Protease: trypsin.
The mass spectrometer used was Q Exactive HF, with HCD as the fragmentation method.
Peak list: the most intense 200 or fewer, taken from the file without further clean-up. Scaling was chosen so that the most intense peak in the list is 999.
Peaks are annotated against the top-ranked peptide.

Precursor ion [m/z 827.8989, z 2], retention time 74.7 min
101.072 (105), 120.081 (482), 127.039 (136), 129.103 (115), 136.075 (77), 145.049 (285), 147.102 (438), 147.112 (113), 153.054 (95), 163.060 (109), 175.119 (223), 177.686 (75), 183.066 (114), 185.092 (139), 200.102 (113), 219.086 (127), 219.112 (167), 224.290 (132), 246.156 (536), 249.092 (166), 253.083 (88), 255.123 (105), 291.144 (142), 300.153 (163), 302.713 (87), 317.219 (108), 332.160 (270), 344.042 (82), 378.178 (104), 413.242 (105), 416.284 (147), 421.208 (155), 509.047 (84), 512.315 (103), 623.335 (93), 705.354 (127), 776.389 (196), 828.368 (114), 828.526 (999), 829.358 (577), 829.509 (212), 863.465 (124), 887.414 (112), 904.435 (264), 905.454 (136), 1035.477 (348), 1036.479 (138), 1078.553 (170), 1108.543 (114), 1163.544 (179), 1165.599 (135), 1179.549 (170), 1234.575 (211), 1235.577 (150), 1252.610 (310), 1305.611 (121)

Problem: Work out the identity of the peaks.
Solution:
175.119 → y(1)
246.156 → y(2)
705.354 → y(7)
776.389 → y(8)
904.435 → y(9)
1035.477 → y(10)
1163.544 → y(11)
1234.575 → y(12)
1305.611 → y(13)
421.208 → b(4)
887.414 → y(9)-NH3
185.092 → b(2)-H2O
332.160 → b(3)-H2O
101.072 → Q immonium
120.081 → F immonium
1036.479 → y(10) M+1
1235.577 → y(12) M+1

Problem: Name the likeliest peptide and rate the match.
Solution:
1) TTFAAQMQATATADAR | 99%

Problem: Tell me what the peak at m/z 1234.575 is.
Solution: The peak at m/z 1234.575 comes from y(12), that is, the last 12 residues (AQMQATATADAR), charge 1+.

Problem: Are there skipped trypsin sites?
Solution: There are none.